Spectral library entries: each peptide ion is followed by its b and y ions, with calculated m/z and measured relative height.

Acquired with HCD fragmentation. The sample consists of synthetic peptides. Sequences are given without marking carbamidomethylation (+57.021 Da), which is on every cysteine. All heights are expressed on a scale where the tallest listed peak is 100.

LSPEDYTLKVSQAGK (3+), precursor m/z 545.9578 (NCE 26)
-----
[147.113, 4] y1;
[201.123, 28] b2;
[204.134, 2] y2;
[490.262, 4] y5;
[547.814, 4] y10²⁺;
[589.330, 4] y6;
[605.327, 8] y11²⁺;
[669.849, 8] y12²⁺;
[717.425, 4] y7;
[718.375, 100] y13²⁺;
[761.891, 15] y14²⁺
-----

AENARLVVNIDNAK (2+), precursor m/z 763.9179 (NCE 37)
-----
[147.113, 52] y1;
[201.087, 16] b2;
[218.150, 50] y2;
[315.130, 9] b3;
[332.193, 39] y3;
[377.714, 5] b7²⁺;
[386.167, 5] b4;
[427.248, 3] b8²⁺;
[447.220, 23] y4;
[484.270, 5] b9²⁺;
[540.812, 4] b10²⁺;
[542.268, 27] b5;
[560.304, 7] y5;
[598.325, 1] b11²⁺;
[655.352, 22] b6;
[663.878, 3] y12²⁺;
[674.347, 7] y6;
[690.865, 4] b13²⁺;
[754.421, 51] b7;
[773.415, 6] y7;
[853.489, 52] b8;
[872.484, 3] y8;
[967.532, 96] b9;
[985.568, 3] y9;
[1080.616, 11] b10;
[1195.643, 100] b11;
[1309.686, 27] b12;
[1380.723, 6] b13
-----

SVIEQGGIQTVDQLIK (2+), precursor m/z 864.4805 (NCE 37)
-----
[147.113, 21] y1;
[187.108, 100] b2;
[260.197, 24] y2;
[300.192, 37] b3;
[373.281, 14] y3;
[429.234, 13] b4;
[501.340, 31] y4;
[557.293, 13] b5;
[614.314, 3] b6;
[616.366, 39] y5;
[671.336, 5] b7;
[715.435, 17] y6;
[784.420, 1] b8;
[816.483, 29] y7;
[912.479, 5] b9;
[944.541, 19] y8;
[1057.625, 6] y9;
[1114.647, 12] y10;
[1171.668, 29] y11;
[1299.727, 5] y12;
[1428.769, 6] y13
-----

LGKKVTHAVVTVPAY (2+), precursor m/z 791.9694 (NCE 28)
-----
[182.081, 2] y1;
[253.118, 5] y2;
[350.171, 100] y3;
[418.261, 2] b8²⁺;
[449.239, 5] y4;
[467.795, 7] b9²⁺;
[517.329, 9] b10²⁺;
[526.371, 2] b5;
[567.853, 18] b11²⁺;
[617.388, 24] b12²⁺;
[627.419, 1] b6;
[665.914, 5] b13²⁺;
[701.432, 5] b14²⁺;
[764.478, 2] b7;
[835.515, 3] b8;
[934.583, 8] b9;
[1033.652, 10] b10;
[1134.699, 7] b11;
[1233.768, 46] b12
-----

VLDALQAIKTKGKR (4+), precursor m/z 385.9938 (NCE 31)
-----
[175.119, 60] y1;
[197.131, 3] y5³⁺;
[213.160, 24] b2;
[244.669, 2] y4²⁺;
[295.193, 5] y5²⁺;
[303.214, 5] y2;
[328.187, 16] b3;
[343.889, 3] y9³⁺;
[359.240, 33] y6²⁺;
[360.235, 32] y3;
[381.584, 17] y10³⁺;
[399.224, 10] b4;
[405.263, 10] y11³⁺;
[415.782, 25] y7²⁺;
[443.605, 22] y12³⁺;
[451.301, 100] y8²⁺;
[456.285, 2] b13³⁺;
[481.300, 6] y13³⁺;
[488.330, 19] y4;
[512.308, 5] b5;
[515.330, 97] y9²⁺;
[571.872, 92] y10²⁺;
[589.378, 48] y5;
[607.391, 57] y11²⁺;
[664.904, 70] y12²⁺;
[717.473, 40] y6;
[830.557, 17] y7;
[901.594, 22] y8;
[1029.653, 6] y9
-----

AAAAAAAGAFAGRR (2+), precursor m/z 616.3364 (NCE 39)
-----
[143.081, 52] b2;
[175.119, 84] y1;
[214.119, 100] b3;
[285.156, 65] b4;
[331.220, 2] y2;
[356.193, 37] b5;
[367.706, 2] y7²⁺;
[388.242, 2] y3;
[403.225, 7] y8²⁺;
[427.230, 15] b6;
[438.744, 8] y9²⁺;
[459.279, 3] y4;
[474.262, 11] y10²⁺;
[498.267, 2] b7;
[509.781, 15] y11²⁺;
[545.299, 22] y12²⁺;
[555.289, 5] b8;
[580.818, 11] y13²⁺;
[606.347, 4] y5;
[626.326, 2] b9;
[677.384, 3] y6;
[734.406, 17] y7;
[773.394, 13] b10;
[805.443, 18] y8;
[844.431, 5] b11;
[876.480, 18] y9;
[947.517, 16] y10;
[1018.554, 5] y11;
[1057.554, 4] b13;
[1089.591, 3] y12
-----

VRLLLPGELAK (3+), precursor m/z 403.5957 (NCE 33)
-----
[147.113, 10] y1;
[185.134, 1] b3²⁺;
[218.150, 12] y2;
[256.177, 16] b2;
[307.679, 34] y6²⁺;
[331.234, 11] y3;
[369.261, 28] b3;
[460.277, 5] y4;
[482.345, 100] b4;
[517.298, 31] y5;
[595.429, 29] b5;
[614.351, 52] y6
-----

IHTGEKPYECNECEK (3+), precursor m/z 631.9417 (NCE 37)
-----
[147.113, 18] y1;
[251.150, 100] b2;
[276.155, 10] y2;
[352.198, 11] b3;
[436.186, 28] y3;
[565.229, 10] y4;
[614.734, 13] y9²⁺;
[678.782, 10] y10²⁺;
[679.272, 17] y5;
[771.814, 4] y12²⁺;
[822.337, 15] y13²⁺;
[839.302, 35] y6;
[968.345, 29] y7;
[1131.408, 21] y8;
[1228.461, 81] y9;
[1356.556, 4] y10
-----

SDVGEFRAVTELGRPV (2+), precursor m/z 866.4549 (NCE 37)
-----
[203.066, 11] b2;
[215.139, 63] y2;
[302.135, 6] b3;
[359.156, 6] b4;
[371.240, 3] y3;
[428.262, 7] y4;
[488.199, 5] b5;
[541.346, 21] y5;
[549.325, 3] y10²⁺;
[622.859, 29] y11²⁺;
[635.267, 1] b6;
[670.388, 5] y6;
[687.380, 1] y12²⁺;
[715.891, 26] y13²⁺;
[759.389, 28] b14²⁺;
[765.425, 100] y14²⁺;
[771.436, 17] y7;
[791.368, 6] b7;
[807.915, 3] b15²⁺;
[862.405, 2] b8;
[870.504, 12] y8;
[941.541, 21] y9;
[961.474, 5] b9;
[1062.521, 3] b10;
[1191.564, 15] b11;
[1304.648, 3] b12;
[1361.670, 4] b13
-----

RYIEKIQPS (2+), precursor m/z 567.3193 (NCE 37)
-----
[106.050, 8] y1;
[203.103, 100] y2;
[320.172, 4] b2;
[331.161, 1] y3;
[345.700, 1] b5²⁺;
[402.242, 8] b6²⁺;
[433.256, 16] b3;
[466.272, 5] b7²⁺;
[514.798, 2] b8²⁺;
[562.298, 72] b4;
[690.393, 53] b5;
[803.477, 23] b6;
[931.536, 44] b7
-----

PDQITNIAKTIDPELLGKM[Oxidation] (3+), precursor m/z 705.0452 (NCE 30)
-----
[166.053, 35] y1;
[213.087, 48] b2;
[294.148, 19] y2;
[341.146, 98] b3;
[351.170, 55] y3;
[402.220, 38] y7²⁺;
[454.230, 30] b4;
[459.734, 6] y8²⁺;
[464.254, 29] y4;
[541.796, 25] b10²⁺;
[555.277, 11] b5;
[577.338, 20] y5;
[598.338, 5] b11²⁺;
[630.847, 10] y11²⁺;
[655.851, 48] b12²⁺;
[666.366, 12] y12²⁺;
[669.320, 21] b6;
[704.378, 2] b13²⁺;
[706.380, 7] y6;
[722.908, 5] y13²⁺;
[768.899, 14] b14²⁺;
[779.929, 7] y14²⁺;
[782.404, 23] b7;
[803.433, 100] y7;
[825.441, 12] b15²⁺;
[830.453, 39] y15²⁺;
[853.441, 15] b8;
[881.983, 4] b16²⁺;
[886.995, 15] y16²⁺;
[918.460, 33] y8;
[951.024, 15] y17²⁺;
[981.536, 7] b9;
[1008.538, 24] y18²⁺;
[1031.544, 10] y9;
[1082.584, 7] b10;
[1132.592, 19] y10;
[1260.687, 6] y11;
[1310.695, 14] b12;
[1331.724, 5] y12
-----

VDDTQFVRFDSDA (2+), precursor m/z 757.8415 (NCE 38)
-----
[205.082, 24] y2;
[215.103, 59] b2;
[292.114, 8] y3;
[330.130, 44] b3;
[431.177, 21] b4;
[559.236, 6] b5;
[706.304, 7] b6;
[710.310, 69] y6;
[809.379, 60] y7;
[956.447, 100] y8;
[961.474, 13] b8;
[1084.506, 45] y9;
[1185.553, 32] y10;
[1223.569, 15] b10;
[1300.580, 27] y11;
[1310.601, 4] b11;
[1415.607, 20] y12
-----

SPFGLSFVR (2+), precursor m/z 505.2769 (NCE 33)
-----
[185.092, 27] b2;
[332.160, 6] b3;
[389.182, 6] b4;
[421.256, 5] y3;
[461.761, 24] y8²⁺;
[502.266, 2] b5;
[508.288, 27] y4;
[621.372, 18] y5;
[678.393, 100] y6;
[825.462, 75] y7;
[835.435, 2] b8;
[922.515, 3] y8
-----

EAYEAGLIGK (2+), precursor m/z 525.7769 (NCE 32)
-----
[147.113, 6] y1;
[201.087, 23] b2;
[204.134, 60] y2;
[317.218, 37] y3;
[364.150, 13] b3;
[425.737, 14] y8²⁺;
[430.302, 6] y4;
[487.324, 54] y5;
[493.193, 1] b4;
[558.361, 100] y6;
[687.404, 60] y7;
[850.467, 36] y8;
[921.504, 4] y9
-----